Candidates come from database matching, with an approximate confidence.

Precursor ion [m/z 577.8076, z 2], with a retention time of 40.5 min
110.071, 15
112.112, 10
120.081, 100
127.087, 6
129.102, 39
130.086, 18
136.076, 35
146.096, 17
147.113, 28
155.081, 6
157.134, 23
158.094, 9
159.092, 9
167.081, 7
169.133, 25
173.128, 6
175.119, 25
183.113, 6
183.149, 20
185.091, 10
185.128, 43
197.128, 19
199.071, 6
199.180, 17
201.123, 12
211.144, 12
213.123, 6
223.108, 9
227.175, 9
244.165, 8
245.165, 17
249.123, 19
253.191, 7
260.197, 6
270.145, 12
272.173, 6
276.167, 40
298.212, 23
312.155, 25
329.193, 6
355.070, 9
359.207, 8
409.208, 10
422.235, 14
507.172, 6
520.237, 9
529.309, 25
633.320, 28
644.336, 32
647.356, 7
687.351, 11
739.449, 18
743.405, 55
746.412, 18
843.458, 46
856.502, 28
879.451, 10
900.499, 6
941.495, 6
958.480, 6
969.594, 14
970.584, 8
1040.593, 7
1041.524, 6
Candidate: (+26.02)-IGDPLLEDTR
Assignment confidence: likely
Precursor neutral mass: 1153.601 Da
Peak identities:
110.071, 15 = unassigned
112.112, 10 = a1
120.081, 100 = unassigned
127.087, 6 = unassigned
129.102, 39 = unassigned
130.086, 18 = unassigned
136.076, 35 = unassigned
146.096, 17 = unassigned
147.113, 28 = unassigned
155.081, 6 = unassigned
157.134, 23 = unassigned
158.094, 9 = y1-NH3
159.092, 9 = unassigned
167.081, 7 = unassigned
169.133, 25 = a2
173.128, 6 = unassigned
175.119, 25 = y1
183.113, 6 = unassigned
183.149, 20 = unassigned
185.091, 10 = unassigned
185.128, 43 = unassigned
197.128, 19 = b2
199.071, 6 = unassigned
199.180, 17 = unassigned
201.123, 12 = unassigned
211.144, 12 = unassigned
213.123, 6 = unassigned
223.108, 9 = unassigned
227.175, 9 = unassigned
244.165, 8 = unassigned
245.165, 17 = unassigned
249.123, 19 = unassigned
253.191, 7 = unassigned
260.197, 6 = unassigned
270.145, 12 = unassigned
272.173, 6 = unassigned
276.167, 40 = y2
298.212, 23 = unassigned
312.155, 25 = b3
329.193, 6 = unassigned
355.070, 9 = unassigned
359.207, 8 = unassigned
409.208, 10 = b4
422.235, 14 = y7 2+
507.172, 6 = unassigned
520.237, 9 = y4
529.309, 25 = unassigned
633.320, 28 = y5
644.336, 32 = unassigned
647.356, 7 = unassigned
687.351, 11 = unassigned
739.449, 18 = unassigned
743.405, 55 = unassigned
746.412, 18 = unassigned
843.458, 46 = y7
856.502, 28 = unassigned
879.451, 10 = b8
900.499, 6 = unassigned
941.495, 6 = unassigned
958.480, 6 = y8
969.594, 14 = unassigned
970.584, 8 = unassigned
1040.593, 7 = unassigned
1041.524, 6 = unassigned

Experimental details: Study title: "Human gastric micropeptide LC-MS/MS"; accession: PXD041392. Sample: Homo sapiens. The sample: extract: 3-10 kDa ultrafiltration fraction. Enzyme: trypsin. Instrument: Orbitrap Fusion Lumos; fragmentation: HCD.